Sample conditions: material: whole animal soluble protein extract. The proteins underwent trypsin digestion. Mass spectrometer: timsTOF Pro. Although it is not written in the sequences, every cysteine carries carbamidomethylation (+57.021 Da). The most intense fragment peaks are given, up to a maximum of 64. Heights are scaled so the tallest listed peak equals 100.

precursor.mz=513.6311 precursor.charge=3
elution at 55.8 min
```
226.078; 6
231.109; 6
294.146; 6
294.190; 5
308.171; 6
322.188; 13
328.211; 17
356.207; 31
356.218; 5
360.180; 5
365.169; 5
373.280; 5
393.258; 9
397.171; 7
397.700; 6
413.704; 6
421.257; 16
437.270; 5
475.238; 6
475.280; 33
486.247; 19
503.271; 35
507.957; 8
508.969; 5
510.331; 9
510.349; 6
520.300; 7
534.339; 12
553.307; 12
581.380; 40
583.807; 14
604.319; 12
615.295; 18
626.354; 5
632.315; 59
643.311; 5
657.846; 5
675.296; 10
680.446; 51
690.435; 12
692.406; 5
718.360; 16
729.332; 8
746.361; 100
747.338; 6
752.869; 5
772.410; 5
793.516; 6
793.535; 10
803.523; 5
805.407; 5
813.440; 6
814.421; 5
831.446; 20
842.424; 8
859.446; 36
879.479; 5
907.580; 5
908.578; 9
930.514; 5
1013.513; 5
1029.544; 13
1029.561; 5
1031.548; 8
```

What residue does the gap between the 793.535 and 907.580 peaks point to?
The two peaks differ by 114.045; this matches asparagine (N), residue mass 114.043.

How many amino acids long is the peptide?
13 residues in total.

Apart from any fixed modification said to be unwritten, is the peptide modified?
No.

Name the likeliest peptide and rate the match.
RAQFENLVAHLIK, 99%

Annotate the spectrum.
int VAH (308.171), int AHL (322.188), a(3) (328.211), b(3) (356.207), b(6)-NH3^2 (365.169), y(3) (373.280), int LVAH (421.257), a(4) (475.280), b(4)-NH3 (486.247), b(4) (503.271), prec-NH3^3 (507.957), y(4) (510.349), y(5) (581.380), b(10)^2 (583.807), a(5) (604.319), b(5)-NH3 (615.295), b(5) (632.315), y(6) (680.446), b(6)-NH3 (729.332), b(6) (746.361), y(7) (793.535), a(7) (831.446), b(7)-NH3 (842.424), b(7) (859.446), y(8) (907.580), b(9) (1029.544)

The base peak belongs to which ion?
m/z 746.361: b(6), the first 6 residues (RAQFEN), charge 1+.

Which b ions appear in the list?
b3, b4, b5, b6, b7, b9 and b10.